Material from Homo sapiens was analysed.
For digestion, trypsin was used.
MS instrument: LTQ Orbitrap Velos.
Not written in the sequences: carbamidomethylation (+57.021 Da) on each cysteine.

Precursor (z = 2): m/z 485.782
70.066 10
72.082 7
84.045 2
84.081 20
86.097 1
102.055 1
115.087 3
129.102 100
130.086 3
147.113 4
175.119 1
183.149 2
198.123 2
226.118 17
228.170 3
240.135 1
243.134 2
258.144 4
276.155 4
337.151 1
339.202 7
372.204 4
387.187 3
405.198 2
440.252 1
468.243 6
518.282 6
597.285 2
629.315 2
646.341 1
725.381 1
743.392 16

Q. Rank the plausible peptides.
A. VKPQLEEK
Chance of being right: 99%
Other possibilities: none

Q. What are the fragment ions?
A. Imm-P at 70.066, Imm-V at 72.082, Imm-E-H2O at 84.045, Imm-K-NH3 at 84.081, Imm-L/I at 86.097, Imm-E at 102.055, y1-H2O at 129.102, y1-NH3 at 130.086, y1 at 147.113, b2 at 228.170, y2-H2O at 258.144, y2 at 276.155, b6-H2O(2+) at 339.202, y6(2+) at 372.204, y3-H2O at 387.187, y3 at 405.198, int(PQLE) at 468.243, y4 at 518.282, int(PQLEE) at 597.285, y5-NH3 at 629.315, y5 at 646.341, y6-H2O at 725.381, y6 at 743.392